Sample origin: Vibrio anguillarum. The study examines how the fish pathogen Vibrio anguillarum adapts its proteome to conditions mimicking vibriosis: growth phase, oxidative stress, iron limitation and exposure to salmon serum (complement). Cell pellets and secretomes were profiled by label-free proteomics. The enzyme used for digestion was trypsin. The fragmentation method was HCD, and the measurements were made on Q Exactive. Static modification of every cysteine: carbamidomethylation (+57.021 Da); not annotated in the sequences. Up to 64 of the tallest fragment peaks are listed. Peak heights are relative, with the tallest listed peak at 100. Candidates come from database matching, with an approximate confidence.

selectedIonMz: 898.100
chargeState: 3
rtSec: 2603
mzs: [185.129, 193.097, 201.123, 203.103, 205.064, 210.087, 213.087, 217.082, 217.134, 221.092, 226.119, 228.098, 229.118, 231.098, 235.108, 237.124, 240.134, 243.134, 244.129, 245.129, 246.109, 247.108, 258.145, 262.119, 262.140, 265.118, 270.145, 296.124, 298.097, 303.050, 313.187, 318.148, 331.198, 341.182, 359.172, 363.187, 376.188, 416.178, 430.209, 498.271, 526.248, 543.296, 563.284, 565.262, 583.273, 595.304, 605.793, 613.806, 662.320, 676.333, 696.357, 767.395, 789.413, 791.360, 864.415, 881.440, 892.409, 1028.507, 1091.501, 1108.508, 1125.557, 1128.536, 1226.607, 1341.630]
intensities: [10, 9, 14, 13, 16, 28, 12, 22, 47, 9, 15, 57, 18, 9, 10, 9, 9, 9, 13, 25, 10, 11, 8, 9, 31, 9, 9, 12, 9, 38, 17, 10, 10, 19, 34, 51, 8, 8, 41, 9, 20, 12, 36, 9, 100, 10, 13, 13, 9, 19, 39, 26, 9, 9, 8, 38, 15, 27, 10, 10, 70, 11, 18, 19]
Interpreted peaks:
- y2 +DK, 262.140
- y3 +T, 363.187
- y4 +Y, 526.248
- y5 +G, 583.273
- y6 +I, 696.357
- y7 +A, 767.395
- y8 +N, 881.440
- y9 +F, 1028.507
- y10 +P, 1125.557
- y10 2+, 563.284
- y11 +T, 1226.607
- y11 2+, 613.806
- y12 +D, 1341.630
- b3 +ASS, 246.109
- b7, 676.333
- b11, 1091.501
- y2-H2O, 244.129
- y5-H2O, 565.262
- y8-NH3, 864.415
- y12-H2O 2+, 662.320
- b3-H2O, 228.098
- b4-H2O, 341.182
- AI internal, 185.129
- GY-CO internal, 193.097
- SI internal, 201.123
- GM[Oxidation] internal, 205.064
- DT internal, 217.082
- PF-CO internal, 217.134
- GY internal, 221.092
- LD internal, 229.118
- YT-CO internal, 237.124
- SIG-H2O internal, 240.134
- PF internal, 245.129
- YT-H2O internal, 247.108
- SIG internal, 258.145
- FN internal, 262.119
- YT internal, 265.118
- IGM[Oxidation] internal, 318.148
- PFN internal, 359.172
- DFL internal, 376.188
- GDKD internal, 416.178
- PFNA internal, 430.209
- PFNAI internal, 543.296
Likeliest peptide: ASSIGM[Oxidation]LGDKDFLDTPFNAIGYTDK
Certainty: secure
Could also be: none in contention
Mods: oxidation on M6
Chemical formula: C119H182N28O41S
Bonds covered: 14 of 24
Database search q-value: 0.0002
Observed mass: 2691.278 Da
Stretches of unproven order: A1-S3, I4-L7, G8-D11, F12-L13, D24-K25